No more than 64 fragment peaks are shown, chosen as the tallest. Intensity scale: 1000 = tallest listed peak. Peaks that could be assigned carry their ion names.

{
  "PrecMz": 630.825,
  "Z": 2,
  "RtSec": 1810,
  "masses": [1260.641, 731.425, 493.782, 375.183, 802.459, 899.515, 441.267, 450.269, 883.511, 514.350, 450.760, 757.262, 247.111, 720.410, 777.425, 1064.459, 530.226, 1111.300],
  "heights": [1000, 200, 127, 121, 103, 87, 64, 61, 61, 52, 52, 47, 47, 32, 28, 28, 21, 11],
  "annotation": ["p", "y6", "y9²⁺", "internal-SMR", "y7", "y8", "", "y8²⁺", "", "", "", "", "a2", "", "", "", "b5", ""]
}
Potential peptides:
#1 [Gln->pyro-Glu]-QYSPASMRPIK | probable
Share of listed intensity explained: 82% | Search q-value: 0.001 | Protein: Uncharacterized protein (CHLRE_07g338050v5, A8JCE9) | Residues: 356-366 | Protein's organism: Chlamydomonas reinhardtii

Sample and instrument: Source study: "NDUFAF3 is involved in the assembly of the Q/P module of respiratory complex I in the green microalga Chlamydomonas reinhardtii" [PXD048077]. The specimen is from Chlamydomonas reinhardtii. Conditions of this sample: material: purified mitochondria; extract: immunoprecipitation eluate. Digestion of the proteins employed trypsin. Run on Q Exactive.